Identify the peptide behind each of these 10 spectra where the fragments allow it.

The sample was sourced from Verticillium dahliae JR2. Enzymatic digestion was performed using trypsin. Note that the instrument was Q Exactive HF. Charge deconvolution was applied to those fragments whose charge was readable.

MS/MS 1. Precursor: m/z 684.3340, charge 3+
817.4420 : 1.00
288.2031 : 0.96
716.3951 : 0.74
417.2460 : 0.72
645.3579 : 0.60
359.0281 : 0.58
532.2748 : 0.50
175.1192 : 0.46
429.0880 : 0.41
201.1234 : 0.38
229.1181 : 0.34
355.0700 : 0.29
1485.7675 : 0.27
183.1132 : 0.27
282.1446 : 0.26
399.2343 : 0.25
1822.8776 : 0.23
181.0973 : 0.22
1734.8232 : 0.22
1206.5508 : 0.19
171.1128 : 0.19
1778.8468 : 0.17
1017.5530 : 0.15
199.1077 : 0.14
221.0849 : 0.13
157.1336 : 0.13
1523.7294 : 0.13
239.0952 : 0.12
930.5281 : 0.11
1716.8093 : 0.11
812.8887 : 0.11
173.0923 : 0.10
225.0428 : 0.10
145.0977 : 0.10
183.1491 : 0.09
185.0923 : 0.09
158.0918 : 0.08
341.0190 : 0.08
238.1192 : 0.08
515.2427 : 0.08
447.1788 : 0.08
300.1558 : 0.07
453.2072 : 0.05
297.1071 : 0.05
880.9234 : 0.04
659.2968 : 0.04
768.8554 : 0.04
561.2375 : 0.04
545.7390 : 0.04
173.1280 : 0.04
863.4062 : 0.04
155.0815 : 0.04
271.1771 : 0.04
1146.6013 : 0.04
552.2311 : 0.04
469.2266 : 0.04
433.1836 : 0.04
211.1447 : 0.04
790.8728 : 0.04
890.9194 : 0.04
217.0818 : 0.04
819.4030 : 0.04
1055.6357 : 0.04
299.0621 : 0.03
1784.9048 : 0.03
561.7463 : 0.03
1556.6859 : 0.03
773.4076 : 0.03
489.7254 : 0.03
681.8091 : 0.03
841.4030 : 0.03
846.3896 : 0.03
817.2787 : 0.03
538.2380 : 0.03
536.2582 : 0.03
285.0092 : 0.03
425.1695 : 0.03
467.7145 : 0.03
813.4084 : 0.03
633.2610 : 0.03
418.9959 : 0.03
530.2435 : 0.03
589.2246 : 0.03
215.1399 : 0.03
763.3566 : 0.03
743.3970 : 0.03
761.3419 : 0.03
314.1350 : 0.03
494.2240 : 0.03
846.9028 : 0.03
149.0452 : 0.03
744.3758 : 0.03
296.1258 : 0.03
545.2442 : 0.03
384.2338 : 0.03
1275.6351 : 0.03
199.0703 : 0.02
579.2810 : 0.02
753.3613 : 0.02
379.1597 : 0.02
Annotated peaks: none
First choice: unknown

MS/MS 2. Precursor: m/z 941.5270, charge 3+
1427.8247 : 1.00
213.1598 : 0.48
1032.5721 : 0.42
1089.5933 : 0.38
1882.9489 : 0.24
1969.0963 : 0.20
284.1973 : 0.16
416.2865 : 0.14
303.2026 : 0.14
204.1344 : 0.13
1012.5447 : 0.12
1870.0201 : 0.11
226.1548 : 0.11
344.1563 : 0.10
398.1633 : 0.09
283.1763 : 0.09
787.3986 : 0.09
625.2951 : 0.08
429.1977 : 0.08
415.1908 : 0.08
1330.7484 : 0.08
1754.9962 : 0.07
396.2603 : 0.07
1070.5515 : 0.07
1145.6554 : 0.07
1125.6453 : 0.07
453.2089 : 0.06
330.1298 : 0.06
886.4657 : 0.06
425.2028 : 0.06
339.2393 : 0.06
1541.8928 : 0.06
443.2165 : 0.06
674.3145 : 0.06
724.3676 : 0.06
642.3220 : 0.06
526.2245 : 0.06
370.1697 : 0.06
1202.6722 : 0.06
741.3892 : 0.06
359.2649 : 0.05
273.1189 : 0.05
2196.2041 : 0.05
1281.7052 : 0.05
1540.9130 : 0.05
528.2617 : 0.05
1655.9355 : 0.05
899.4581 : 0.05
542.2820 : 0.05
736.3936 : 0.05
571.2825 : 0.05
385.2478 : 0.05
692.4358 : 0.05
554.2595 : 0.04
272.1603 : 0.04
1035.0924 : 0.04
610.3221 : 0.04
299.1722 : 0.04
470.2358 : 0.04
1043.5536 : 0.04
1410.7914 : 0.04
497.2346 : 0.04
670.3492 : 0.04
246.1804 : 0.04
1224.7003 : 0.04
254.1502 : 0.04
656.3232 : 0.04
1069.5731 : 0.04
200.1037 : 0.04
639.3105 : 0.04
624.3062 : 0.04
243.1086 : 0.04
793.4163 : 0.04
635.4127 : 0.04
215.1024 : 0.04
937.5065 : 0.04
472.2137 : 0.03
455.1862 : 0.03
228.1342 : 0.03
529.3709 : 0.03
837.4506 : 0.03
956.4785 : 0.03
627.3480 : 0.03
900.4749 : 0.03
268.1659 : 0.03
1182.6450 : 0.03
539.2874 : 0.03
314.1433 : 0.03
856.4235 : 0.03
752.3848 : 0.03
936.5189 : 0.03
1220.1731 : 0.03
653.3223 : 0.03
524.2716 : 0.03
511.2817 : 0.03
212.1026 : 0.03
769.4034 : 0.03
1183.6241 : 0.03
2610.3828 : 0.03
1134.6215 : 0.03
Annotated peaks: none
First choice: unknown

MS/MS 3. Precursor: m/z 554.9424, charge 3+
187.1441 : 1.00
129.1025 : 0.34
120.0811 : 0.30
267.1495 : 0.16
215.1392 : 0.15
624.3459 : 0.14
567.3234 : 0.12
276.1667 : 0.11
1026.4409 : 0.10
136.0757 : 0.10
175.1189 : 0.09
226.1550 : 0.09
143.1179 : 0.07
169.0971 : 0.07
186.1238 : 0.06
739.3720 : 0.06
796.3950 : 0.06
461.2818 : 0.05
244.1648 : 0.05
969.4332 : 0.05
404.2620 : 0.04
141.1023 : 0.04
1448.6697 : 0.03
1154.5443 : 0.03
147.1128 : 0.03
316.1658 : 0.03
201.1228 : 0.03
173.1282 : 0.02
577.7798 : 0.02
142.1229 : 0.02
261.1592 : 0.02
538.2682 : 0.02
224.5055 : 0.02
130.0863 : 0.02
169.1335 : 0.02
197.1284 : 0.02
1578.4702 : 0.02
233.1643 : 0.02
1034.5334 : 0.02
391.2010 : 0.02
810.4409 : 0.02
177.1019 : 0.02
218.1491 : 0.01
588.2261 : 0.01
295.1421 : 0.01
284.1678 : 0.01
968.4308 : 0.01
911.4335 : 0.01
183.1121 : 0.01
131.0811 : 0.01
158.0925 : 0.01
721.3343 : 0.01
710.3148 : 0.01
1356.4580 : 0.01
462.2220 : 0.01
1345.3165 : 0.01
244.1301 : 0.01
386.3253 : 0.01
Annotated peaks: none
First choice: none found

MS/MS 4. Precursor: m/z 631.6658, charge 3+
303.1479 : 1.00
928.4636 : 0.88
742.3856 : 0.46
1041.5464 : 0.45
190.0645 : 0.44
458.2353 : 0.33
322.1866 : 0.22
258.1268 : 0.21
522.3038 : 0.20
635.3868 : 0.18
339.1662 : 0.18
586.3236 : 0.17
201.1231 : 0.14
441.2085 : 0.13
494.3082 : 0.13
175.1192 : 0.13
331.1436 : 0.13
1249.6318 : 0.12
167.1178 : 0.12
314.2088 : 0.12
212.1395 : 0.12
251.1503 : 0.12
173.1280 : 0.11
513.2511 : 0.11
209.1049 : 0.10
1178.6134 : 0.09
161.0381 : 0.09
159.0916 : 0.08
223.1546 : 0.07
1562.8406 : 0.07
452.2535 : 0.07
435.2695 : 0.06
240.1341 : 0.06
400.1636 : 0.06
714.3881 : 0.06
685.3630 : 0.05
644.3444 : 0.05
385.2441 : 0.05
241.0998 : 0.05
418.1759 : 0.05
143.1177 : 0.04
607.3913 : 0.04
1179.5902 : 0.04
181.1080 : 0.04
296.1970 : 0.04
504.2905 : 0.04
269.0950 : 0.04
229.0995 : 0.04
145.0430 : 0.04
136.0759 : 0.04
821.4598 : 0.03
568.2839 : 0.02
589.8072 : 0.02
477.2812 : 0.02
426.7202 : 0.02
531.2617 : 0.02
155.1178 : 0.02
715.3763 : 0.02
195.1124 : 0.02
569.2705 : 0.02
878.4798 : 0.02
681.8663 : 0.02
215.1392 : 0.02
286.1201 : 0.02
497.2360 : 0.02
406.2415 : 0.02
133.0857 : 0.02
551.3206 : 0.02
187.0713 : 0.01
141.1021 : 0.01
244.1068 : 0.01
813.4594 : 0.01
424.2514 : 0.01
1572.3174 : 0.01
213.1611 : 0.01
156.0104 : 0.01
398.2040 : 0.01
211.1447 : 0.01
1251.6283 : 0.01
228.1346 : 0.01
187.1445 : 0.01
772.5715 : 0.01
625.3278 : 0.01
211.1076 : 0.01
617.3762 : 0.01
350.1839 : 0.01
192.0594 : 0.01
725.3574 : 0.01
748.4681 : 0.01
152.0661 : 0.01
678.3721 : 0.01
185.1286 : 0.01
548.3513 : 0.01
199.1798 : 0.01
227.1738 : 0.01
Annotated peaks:
mz,ion
175.1192,y1 +R
458.2353,y4 +PGE
685.3630,y6 +VQ
742.3856,y7 +G
928.4636,y8 +W
1041.5464,y9 +L
1178.6134,y10 +H
589.8072,y10^2+
1249.6318,y11 +A
625.3278,y11^2+
681.8663,y12^2+ +I
1562.8406,y14 +SI
331.1436,b2 +[Carbamidomethyl]-C[Carbamidomethyl]I
418.1759,b3 +S
531.2617,b4 +I
644.3444,b5 +I
715.3763,b6 +A
426.7202,b7^2+ +H
441.2085,y4-17
568.2839,y5-18
569.2705,y5-17
725.3574,y7-17
400.1636,b3-18
513.2511,b4-18
190.0645,a1
303.1479,a2
173.1280,internal IS-28
181.1080,internal AH-28
185.1286,internal IA
187.0713,internal GE
199.1798,internal II-28
201.1231,internal IS
209.1049,internal AH
223.1546,internal HL-28
227.1738,internal II
228.1346,internal VQ
244.1068,internal WG
251.1503,internal HL
296.1970,internal ISI-18
314.2088,internal ISI
322.1866,internal IAH
385.2441,internal SIIA
435.2695,internal IIAH
159.0916,imm(W)
First choice: [Carbamidomethyl]-C[Carbamidomethyl]ISIIAHLWGVQPGER
Estimated probability: 0.60
Other possibilities: other (0.40)

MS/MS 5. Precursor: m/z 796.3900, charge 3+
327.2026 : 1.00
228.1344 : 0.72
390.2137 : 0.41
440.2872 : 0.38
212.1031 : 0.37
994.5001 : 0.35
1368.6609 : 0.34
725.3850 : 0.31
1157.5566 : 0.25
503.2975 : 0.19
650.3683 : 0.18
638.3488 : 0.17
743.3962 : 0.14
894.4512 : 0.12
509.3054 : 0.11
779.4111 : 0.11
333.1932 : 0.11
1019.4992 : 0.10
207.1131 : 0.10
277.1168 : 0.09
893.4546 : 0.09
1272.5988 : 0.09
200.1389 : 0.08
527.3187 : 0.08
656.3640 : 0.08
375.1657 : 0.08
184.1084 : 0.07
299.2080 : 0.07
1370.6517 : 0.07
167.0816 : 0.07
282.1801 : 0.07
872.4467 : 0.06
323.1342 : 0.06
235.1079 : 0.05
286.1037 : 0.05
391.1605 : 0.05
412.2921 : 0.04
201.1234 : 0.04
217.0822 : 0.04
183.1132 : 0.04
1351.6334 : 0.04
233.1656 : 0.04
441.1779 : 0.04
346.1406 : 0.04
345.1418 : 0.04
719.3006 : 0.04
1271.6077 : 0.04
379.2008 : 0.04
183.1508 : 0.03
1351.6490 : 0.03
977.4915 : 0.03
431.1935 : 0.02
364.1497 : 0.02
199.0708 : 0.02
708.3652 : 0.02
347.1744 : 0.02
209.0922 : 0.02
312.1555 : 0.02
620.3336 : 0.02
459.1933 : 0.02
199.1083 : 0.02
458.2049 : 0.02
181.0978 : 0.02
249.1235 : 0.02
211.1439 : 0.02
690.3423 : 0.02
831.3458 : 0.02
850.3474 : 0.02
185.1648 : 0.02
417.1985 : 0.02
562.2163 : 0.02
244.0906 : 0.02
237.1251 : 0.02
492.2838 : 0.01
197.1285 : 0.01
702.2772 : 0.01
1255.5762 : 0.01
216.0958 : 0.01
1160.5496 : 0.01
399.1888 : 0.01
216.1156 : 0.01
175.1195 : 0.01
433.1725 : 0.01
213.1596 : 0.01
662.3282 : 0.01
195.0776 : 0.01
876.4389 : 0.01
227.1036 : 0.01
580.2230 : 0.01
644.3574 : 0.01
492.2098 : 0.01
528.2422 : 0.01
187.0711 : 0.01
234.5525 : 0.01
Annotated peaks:
mz,ion
333.1932,y2 +WK
390.2137,y3 +G
503.2975,y4 +L
650.3683,y5 +F
779.4111,y6 +E
893.4546,y7 +N
994.5001,y8 +T
1157.5566,y9 +Y
1271.6077,y10 +N
1368.6609,y11 +P
228.1344,b2 +[Carbamidomethyl]-LG
327.2026,b3 +V
440.2872,b4 +L
527.3187,b5 +S
656.3640,b6 +E
743.3962,b7 +S
1019.4992,b9 +FE
1351.6334,y11-17
509.3054,b5-18
638.3488,b6-18
725.3850,b7-18
872.4467,b8-18
200.1389,a2
299.2080,a3
412.2921,a4
183.1132,internal LS-18
184.1084,internal PN-28
185.1648,internal VL-28
199.0708,internal SE-18
199.1083,internal EP-28
201.1234,internal LS
207.1131,internal SF-28
209.0922,internal EP-18
212.1031,internal PN
213.1596,internal VL
216.0958,internal TN
217.0822,internal SE
227.1036,internal EP
235.1079,internal SF
244.0906,internal NE
249.1235,internal FE-28
277.1168,internal FE
345.1418,internal TNE
346.1406,internal ESF-18
364.1497,internal ESF
375.1657,internal PNY
391.1605,internal NEF
417.1985,internal LSES
492.2098,internal TNEF
719.3006,internal PNYTNE
First choice: [Carbamidomethyl]-LGVLSESFEPNYTNEFLGWK
Estimated probability: 0.75
Other possibilities: other (0.25)

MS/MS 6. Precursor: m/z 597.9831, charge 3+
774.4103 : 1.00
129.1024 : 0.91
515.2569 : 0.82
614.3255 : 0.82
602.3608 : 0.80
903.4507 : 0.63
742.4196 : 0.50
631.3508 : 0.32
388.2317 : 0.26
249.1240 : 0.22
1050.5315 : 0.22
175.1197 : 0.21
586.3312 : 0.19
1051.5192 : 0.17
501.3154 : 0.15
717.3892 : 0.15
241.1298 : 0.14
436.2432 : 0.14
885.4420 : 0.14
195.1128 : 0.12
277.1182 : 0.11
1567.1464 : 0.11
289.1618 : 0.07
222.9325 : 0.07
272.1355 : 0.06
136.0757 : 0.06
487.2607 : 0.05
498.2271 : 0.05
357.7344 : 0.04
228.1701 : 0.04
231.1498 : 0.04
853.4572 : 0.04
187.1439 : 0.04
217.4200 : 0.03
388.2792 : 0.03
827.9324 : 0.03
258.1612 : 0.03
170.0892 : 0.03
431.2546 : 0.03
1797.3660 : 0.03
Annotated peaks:
mz,ion
175.1197,y1 +R
289.1618,y2 +N
388.2317,y3 +V
501.3154,y4 +L
602.3608,y5 +T
717.3892,y6 +D
774.4103,y7 +G
903.4507,y8 +E
1050.5315,y9 +F
515.2569,b4
614.3255,b5 +V
742.4196,b6 +K
272.1355,y2-17
885.4420,y8-18
498.2271,b4-17
249.1240,b4-18^2+
436.2432,b7-18^2+
487.2607,a4
586.3312,a5
228.1701,internal VK
277.1182,internal FE
First choice: [Carbamidomethyl]-TRAEVKFEGDTLVNR
Estimated probability: 0.65
Other possibilities: TRAE[Carbamidomethyl]VKFEGDTLVNR (0.10); other (0.25)
Too few site-determining ions to place the modification firmly.

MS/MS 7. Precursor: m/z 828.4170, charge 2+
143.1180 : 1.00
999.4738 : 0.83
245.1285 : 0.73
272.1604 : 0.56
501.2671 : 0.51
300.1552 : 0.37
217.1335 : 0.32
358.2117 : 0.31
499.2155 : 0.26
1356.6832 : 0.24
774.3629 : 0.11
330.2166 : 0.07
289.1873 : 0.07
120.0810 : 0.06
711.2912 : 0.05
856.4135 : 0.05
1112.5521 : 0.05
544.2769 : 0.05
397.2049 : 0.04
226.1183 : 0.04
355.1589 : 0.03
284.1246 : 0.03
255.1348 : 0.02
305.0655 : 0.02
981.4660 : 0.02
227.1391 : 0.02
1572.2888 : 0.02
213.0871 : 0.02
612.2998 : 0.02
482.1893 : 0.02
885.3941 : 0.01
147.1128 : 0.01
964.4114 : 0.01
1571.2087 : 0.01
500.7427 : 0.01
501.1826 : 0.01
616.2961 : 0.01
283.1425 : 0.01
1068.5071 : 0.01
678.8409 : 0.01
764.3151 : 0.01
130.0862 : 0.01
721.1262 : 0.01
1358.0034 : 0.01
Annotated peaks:
mz,ion
147.1128,y1 +K
289.1873,y3 +AA
501.2671,y5 +PD
616.2961,y6 +D
774.3629,y8 +GT
999.4738,y10 +PQ
1112.5521,y11 +L
1356.6832,y13 +PF
678.8409,y13^2+
300.1552,b2 +[Carbamidomethyl]-IE
397.2049,b3 +P
544.2769,b4 +F
130.0862,y1-17
885.3941,y9-17
981.4660,y10-18
143.1180,a1
272.1604,a2
213.0871,internal DP
217.1335,internal PF-28
226.1183,internal PQ
245.1285,internal PF
283.1425,internal PQG
284.1246,internal PDA
355.1589,internal PDAA
358.2117,internal PFL
499.2155,internal PQGTD
120.0810,imm(F)
First choice: [Carbamidomethyl]-IEPFLPQGTDPDAAK
Estimated probability: 0.70
Other possibilities: other (0.30)

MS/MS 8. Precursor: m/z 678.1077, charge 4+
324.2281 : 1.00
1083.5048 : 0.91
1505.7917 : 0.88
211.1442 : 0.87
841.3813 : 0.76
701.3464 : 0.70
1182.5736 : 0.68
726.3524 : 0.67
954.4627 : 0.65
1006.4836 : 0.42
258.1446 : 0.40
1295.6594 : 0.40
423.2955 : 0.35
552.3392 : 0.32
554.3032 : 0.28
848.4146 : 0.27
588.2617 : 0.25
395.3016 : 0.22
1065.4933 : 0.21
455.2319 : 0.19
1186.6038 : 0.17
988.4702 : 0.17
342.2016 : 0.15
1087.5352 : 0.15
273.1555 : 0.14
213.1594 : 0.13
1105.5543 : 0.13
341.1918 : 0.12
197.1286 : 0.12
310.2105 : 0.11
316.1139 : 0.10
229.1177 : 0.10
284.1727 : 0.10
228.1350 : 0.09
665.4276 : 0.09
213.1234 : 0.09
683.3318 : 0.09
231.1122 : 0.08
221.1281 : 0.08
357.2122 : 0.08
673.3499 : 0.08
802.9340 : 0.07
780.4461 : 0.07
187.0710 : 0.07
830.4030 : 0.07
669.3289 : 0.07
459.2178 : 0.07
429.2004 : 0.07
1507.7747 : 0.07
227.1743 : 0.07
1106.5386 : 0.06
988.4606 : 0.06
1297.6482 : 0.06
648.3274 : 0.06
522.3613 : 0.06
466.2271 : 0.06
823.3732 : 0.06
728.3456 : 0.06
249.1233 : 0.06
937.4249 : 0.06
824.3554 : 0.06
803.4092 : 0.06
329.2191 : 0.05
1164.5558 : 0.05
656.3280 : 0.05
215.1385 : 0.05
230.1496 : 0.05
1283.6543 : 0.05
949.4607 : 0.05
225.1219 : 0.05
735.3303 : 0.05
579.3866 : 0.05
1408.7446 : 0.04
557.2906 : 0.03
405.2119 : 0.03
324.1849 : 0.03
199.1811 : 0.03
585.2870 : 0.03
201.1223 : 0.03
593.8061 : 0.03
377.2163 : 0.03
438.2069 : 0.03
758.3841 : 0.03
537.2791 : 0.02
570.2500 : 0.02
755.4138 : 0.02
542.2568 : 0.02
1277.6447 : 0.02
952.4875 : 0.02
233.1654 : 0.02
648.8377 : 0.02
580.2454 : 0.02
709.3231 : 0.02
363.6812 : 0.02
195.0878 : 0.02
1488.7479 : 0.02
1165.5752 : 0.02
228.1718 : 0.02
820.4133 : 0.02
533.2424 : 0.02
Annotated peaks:
mz,ion
284.1727,y2 +HK
341.1918,y3 +G
455.2319,y4 +N
554.3032,y5 +V
669.3289,y6 +D
726.3524,y7 +G
363.6812,y7^2+
841.3813,y8 +D
954.4627,y9 +L
1083.5048,y10 +E
542.2568,y10^2+
1182.5736,y11 +V
1295.6594,y12 +L
648.3274,y12^2+
1408.7446,y13 +I
1505.7917,y14 +P
802.9340,y15^2+ +V
273.1555,b2 +[Carbamidomethyl]-SK
459.2178,b4 +GE
588.2617,b5 +E
701.3464,b6 +L
848.4146,b7 +F
949.4607,b8 +T
1006.4836,b9 +G
1105.5543,b10 +V
438.2069,y4-17
537.2791,y5-17
709.3231,y7-17
823.3732,y8-18
824.3554,y8-17
1065.4933,y10-18
1164.5558,y11-18
1277.6447,y12-18
570.2500,b5-18
683.3318,b6-18
830.4030,b7-18
466.2271,b8-18^2+
988.4702,b9-18
1087.5352,b10-18
1186.6038,b11-18
593.8061,b11-18^2+
1283.6543,b12-18
755.4138,b14-18^2+
673.3499,a6
820.4133,a7
187.0710,internal GE
195.0878,internal GH
197.1286,internal VP
199.1811,internal IL-28
201.1223,internal VE-28
211.1442,internal PI
213.1594,internal LV
221.1281,internal FT-28
227.1743,internal IL
229.1177,internal VE
231.1122,internal FT-18
249.1233,internal FT
258.1446,internal TGV
310.2105,internal VPI
316.1139,internal GEE
324.2281,internal PIL
342.2016,internal LVE
357.2122,internal TGVV
405.2119,internal FTGV
423.2955,internal VPIL
429.2004,internal GEEL
552.3392,internal PILVE
First choice: [Carbamidomethyl]-SKGEELFTGVVPILVELDGDVNGHK
Estimated probability: 0.60
Other possibilities: SK[Carbamidomethyl]GEELFTGVVPILVELDGDVNGHK (0.10); other (0.30)
Too few site-determining ions to place the modification firmly.

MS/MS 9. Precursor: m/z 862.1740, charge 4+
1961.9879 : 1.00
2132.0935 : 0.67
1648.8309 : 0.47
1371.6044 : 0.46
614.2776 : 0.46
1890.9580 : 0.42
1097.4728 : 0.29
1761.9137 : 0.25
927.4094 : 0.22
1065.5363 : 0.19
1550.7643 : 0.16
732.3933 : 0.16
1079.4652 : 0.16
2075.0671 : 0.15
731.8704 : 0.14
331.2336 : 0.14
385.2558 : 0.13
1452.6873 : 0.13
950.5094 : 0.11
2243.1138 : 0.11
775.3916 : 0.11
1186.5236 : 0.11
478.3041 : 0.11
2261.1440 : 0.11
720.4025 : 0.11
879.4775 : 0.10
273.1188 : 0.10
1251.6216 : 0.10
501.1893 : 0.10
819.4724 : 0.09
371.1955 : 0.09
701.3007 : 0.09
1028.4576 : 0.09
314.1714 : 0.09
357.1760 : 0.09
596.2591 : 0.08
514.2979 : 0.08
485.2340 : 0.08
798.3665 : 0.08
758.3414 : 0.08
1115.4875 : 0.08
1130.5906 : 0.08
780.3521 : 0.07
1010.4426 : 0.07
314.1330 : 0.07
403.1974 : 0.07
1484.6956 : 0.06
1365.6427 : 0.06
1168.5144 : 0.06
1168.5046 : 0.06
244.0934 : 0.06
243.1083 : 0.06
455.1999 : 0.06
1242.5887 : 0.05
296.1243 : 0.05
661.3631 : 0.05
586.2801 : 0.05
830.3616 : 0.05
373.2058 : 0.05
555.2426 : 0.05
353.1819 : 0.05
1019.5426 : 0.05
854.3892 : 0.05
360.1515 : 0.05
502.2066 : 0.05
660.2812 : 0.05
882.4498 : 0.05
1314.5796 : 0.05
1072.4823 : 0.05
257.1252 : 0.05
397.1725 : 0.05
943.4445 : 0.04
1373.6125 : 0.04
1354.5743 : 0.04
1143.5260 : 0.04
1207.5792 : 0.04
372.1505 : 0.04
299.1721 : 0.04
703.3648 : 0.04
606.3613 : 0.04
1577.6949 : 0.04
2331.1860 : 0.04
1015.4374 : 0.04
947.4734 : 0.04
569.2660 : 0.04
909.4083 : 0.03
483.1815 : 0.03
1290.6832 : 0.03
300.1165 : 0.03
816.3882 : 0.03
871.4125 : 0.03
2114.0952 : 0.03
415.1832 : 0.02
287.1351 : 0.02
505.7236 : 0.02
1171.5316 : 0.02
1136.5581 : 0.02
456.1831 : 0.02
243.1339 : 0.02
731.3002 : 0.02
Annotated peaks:
mz,ion
331.2336,y3 +LAK
478.3041,y4 +F
606.3613,y5 +Q
720.4025,y6 +N
819.4724,y7 +V
1019.5426,y9 +AE
1290.6832,y11 +RD
703.3648,y12^2+ +D
731.8704,y13^2+ +G
775.3916,y14^2+ +S
1648.8309,y15 +V
1761.9137,y16 +I
1890.9580,y17 +E
1961.9879,y18 +A
2075.0671,y19 +I
2132.0935,y20 +G
1130.5906,y21^2+ +Q
2331.1860,y22 +A
357.1760,b3 +IN[Deamidated]Q
485.2340,b5 +GA
614.2776,b6 +E
798.3665,b8 +PS
927.4094,b9 +E
1028.4576,b10 +T
1115.4875,b11 +S
1186.5236,b12 +A
1314.5796,b13 +Q
1371.6044,b14 +G
1484.6956,b15 +I
2114.0952,y20-18
2243.1138,y21-17
1251.6216,y24-17^2+
397.1725,b4-17
596.2591,b6-18
780.3521,b8-18
909.4083,b9-18
1010.4426,b10-18
1097.4728,b11-18
1168.5144,b12-18
1354.5743,b14-17
586.2801,a6
243.1083,internal NQ
243.1339,internal EI
244.0934,internal N[Deamidated]Q
257.1252,internal QGA
287.1351,internal SAQ
296.1243,internal EPS-18
299.1721,internal QGI
314.1330,internal EPS
314.1714,internal IAE
371.1955,internal GIAE
372.1505,internal N[Deamidated]QGA
415.1832,internal PSET
First choice: IN[Deamidated]QGAEPSETSAQGIAEIVSGDRDAEVNQFLAK
Estimated probability: 0.95
Mods: deamidation on N2 | Chemical formula: C145H233N41O56 | Calculated monoisotopic mass: 3444.6645 Da | Explained intensity: 70% | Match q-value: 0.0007 | From protein: Short chain dehydrogenase (BJF96_g10302, A0AA45AH17) | Residues the ladder does not order: I1-Q3, G4-A5, P7-S8, R23-D24, A25-E26, L31-K33

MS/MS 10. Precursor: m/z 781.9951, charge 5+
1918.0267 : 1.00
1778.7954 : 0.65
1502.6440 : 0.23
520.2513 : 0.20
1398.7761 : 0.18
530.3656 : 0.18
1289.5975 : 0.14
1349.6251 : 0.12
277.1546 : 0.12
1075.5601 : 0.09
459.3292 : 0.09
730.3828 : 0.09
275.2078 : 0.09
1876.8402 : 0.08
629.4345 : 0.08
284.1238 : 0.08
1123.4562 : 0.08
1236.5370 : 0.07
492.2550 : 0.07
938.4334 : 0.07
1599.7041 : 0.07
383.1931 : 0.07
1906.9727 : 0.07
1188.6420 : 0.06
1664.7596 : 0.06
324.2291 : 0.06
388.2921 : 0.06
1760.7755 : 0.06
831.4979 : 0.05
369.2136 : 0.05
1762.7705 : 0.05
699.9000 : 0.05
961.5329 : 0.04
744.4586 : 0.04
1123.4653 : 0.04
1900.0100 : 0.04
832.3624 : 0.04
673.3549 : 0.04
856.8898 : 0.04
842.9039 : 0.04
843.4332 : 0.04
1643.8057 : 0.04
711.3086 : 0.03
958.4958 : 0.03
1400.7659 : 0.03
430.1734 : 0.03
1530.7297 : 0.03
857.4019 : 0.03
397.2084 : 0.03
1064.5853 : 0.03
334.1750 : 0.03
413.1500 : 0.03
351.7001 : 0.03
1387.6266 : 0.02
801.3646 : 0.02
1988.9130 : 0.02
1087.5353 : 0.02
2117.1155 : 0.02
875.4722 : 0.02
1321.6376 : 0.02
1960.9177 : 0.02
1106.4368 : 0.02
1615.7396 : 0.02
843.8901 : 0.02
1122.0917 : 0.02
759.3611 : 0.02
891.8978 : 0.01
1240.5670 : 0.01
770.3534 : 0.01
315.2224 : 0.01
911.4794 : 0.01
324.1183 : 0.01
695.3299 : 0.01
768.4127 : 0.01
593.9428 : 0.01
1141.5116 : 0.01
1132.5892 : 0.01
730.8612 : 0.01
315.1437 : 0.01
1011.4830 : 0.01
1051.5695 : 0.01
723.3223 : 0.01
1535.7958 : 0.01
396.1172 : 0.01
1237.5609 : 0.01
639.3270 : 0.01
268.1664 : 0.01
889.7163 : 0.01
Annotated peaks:
mz,ion
275.2078,y2 +KK
388.2921,y3 +L
459.3292,y4 +A
530.3656,y5 +A
629.4345,y6 +V
315.2224,y6^2+
744.4586,y7 +D
831.4979,y8 +S
1075.5601,y10 +DE
1188.6420,y11 +I
1398.7761,y13 +PL
699.9000,y13^2+
768.4127,y14^2+ +H
875.4722,y16^2+ +VD
1918.0267,y18 +PA
1064.5853,y20^2+ +PI
1122.0917,y21^2+ +D
277.1546,b2 +YL
334.1750,b3 +G
673.3549,b6 +PEI
1123.4653,b10
1236.5370,b11 +L
1349.6251,b12 +L
1778.7954,b15 +WQD
1988.9130,b17 +PI
1900.0100,y18-18
1760.7755,b15-18
1321.6376,a12
268.1664,internal LGP
284.1238,internal GPE
315.1437,internal WQ
324.2291,internal PLI
383.1931,internal PAVD
397.2084,internal LGPE
430.1734,internal WQD
520.2513,internal PAVDH
First choice: YLGPEIPAEDLLWQDPIPAVDHPLIDESDVAALKK + a calcium ion in place of two protons (+37.947 Da) (site open)
Estimated probability: 0.90
From protein: Catalase-peroxidase (katG, A0A2J8CR15)